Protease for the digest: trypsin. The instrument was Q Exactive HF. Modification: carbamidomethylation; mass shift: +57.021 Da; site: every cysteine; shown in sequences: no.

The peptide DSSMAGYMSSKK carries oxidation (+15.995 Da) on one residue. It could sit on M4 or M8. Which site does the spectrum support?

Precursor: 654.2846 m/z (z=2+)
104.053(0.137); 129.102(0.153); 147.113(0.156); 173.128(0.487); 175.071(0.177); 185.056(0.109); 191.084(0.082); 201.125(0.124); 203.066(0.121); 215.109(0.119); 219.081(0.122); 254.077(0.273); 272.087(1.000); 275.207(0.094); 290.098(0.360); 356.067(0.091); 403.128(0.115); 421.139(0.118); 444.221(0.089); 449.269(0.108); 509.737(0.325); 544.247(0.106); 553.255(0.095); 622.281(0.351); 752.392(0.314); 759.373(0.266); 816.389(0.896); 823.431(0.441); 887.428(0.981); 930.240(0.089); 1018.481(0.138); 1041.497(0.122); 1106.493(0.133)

Site = M8; peptide = DSSMAGYM[+15.9949]SSKK. The signal assigned to y6 at 759.373, y7 at 816.389 and y8 at 887.428 is compatible with M8 and not with M4.

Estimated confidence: secure
Annotated peaks:
y1: 147.113
y2: 275.207
y4: 449.269
y6: 759.373
y7: 816.389
y8: 887.428
y8²⁺: 444.221
y9: 1018.481
y9²⁺: 509.737
y10²⁺: 553.255
b2: 203.066
b3: 290.098
b4: 421.139
y1-H2O: 129.102
y7-CH4SO: 752.392
y8-CH4SO: 823.431
y10-CH4SO: 1041.497
y10-H2O²⁺: 544.247
b2-H2O: 185.056
b3-H2O: 272.087
b4-H2O: 403.128
a2: 175.071
prec-CH4SO²⁺: 622.281
internal SM-CO: 191.084
internal SM: 219.081
imm(M): 104.053